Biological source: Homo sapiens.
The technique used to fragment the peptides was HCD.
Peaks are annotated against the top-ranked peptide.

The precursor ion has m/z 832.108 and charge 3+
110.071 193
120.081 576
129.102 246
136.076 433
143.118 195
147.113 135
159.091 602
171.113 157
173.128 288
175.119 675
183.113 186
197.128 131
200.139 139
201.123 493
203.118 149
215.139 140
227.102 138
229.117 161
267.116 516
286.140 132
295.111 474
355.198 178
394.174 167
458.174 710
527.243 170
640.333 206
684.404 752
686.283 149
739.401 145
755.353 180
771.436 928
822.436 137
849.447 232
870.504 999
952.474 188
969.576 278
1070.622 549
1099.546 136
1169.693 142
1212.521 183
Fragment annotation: immonium F = 120.08, immonium Y = 136.08, internal-VT-CO = 173.13, y1 = 175.12, internal-VT-H2O = 183.11, internal-VT = 201.12, internal-PE = 227.10, internal-ID = 229.12, a2 = 267.12, internal-GDI = 286.14, b2 = 295.11, internal-PEK = 355.20, b3-CH4SO = 394.17, b3 = 458.17, internal-PEKGD = 527.24, internal-PEKGDI = 640.33, y6 = 684.40, b5 = 686.28, y7 = 771.44, y8 = 870.50, y9 = 969.58, y10 = 1070.62, y11 = 1169.69, b10 = 1212.52
First choice: M(+15.99)FYIDPEKGDIVTVVSPALLDR, 99%
Calculated monoisotopic mass: 2493.2825 Da
Bond coverage: 11 of 21
Order not fixed by the main ion series: M1-F2, I4-D5, P6-D10, P17-D21